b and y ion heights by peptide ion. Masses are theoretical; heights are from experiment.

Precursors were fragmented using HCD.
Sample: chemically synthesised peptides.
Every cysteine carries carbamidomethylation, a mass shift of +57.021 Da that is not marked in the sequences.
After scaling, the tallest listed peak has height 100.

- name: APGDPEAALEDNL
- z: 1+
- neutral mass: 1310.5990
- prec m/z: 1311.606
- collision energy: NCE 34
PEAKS
1240.569: 5 y12, 1180.512: 3 b12, 1066.469: 8 b11,
971.468: 17 y9, 951.442: 8 b10, 822.399: 15 b9,
745.373: 2 y7, 709.315: 44 b8, 638.278: 100 b7,
603.298: 5 y5, 567.241: 97 b6, 490.214: 3 y4,
438.198: 8 b5, 361.172: 3 y3, 341.146: 93 b4,
246.145: 3 y2, 226.119: 7 b3, 169.097: 14 b2

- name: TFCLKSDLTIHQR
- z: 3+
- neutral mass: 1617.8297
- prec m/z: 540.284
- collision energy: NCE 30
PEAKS
1097.606: 4 y9, 1066.524: 5 b9, 969.511: 22 y8,
965.476: 7 b8, 882.479: 4 y7, 852.392: 9 b7,
767.452: 5 y6, 759.398: 15 y12^2+, 685.864: 100 y11^2+,
658.837: 4 b11^2+, 654.368: 18 y5, 605.849: 18 y10^2+,
553.320: 22 y4, 549.307: 27 y9^2+, 485.259: 9 y8^2+,
440.236: 45 y3, 409.154: 9 b3, 384.230: 13 y6^2+,
327.688: 4 y5^2+, 303.178: 13 y2, 277.164: 11 y4^2+,
249.123: 18 b2, 220.622: 18 y3^2+, 175.119: 9 y1

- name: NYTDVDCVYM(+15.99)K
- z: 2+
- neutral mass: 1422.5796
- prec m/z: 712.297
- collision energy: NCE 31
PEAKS
1146.481: 100 y9, 1045.433: 60 y8, 930.406: 40 y7,
831.338: 74 y6, 716.311: 41 y5, 593.257: 3 b5,
556.280: 20 y4, 494.188: 14 b4, 465.707: 3 y7^2+,
457.212: 63 y3, 379.161: 21 b3, 294.148: 38 y2,
278.114: 81 b2, 147.113: 16 y1

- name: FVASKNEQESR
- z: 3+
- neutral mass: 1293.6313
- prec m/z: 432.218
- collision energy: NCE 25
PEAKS
762.338: 7 y6, 648.295: 2 y5, 574.289: 15 y10^2+,
524.755: 100 y9^2+, 519.252: 3 y4, 489.236: 13 y8^2+,
445.720: 8 y7^2+, 391.194: 2 y3, 262.151: 4 y2,
247.144: 10 b2

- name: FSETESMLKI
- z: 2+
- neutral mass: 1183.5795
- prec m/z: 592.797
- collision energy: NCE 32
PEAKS
1037.518: 95 y9, 950.486: 75 y8, 821.444: 69 y7,
720.396: 27 y6, 591.353: 39 y5, 504.321: 13 y4,
465.198: 5 b4, 373.281: 34 y3, 364.150: 4 b3,
260.197: 100 y2, 235.108: 64 b2, 132.102: 15 y1

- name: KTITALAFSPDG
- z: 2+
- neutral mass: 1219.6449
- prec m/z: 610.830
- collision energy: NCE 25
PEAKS
933.540: 33 b9, 846.508: 16 b8, 706.341: 2 y7,
699.440: 10 b7, 628.403: 14 b6, 593.257: 6 y6,
573.314: 1 b11^2+, 522.219: 4 y5, 515.319: 4 b5,
467.274: 2 b9^2+, 444.282: 2 b4, 375.151: 31 y4,
343.234: 2 b3, 288.119: 100 y3, 191.066: 2 y2

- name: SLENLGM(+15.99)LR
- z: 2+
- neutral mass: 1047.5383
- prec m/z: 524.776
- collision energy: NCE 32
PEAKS
848.429: 62 y7, 719.387: 52 y6, 605.344: 31 y5,
557.293: 6 b5, 492.260: 100 y4, 444.209: 7 b4,
435.238: 8 y3, 330.166: 11 b3, 303.176: 5 y5^2+,
288.203: 13 y2, 201.123: 68 b2, 175.119: 12 y1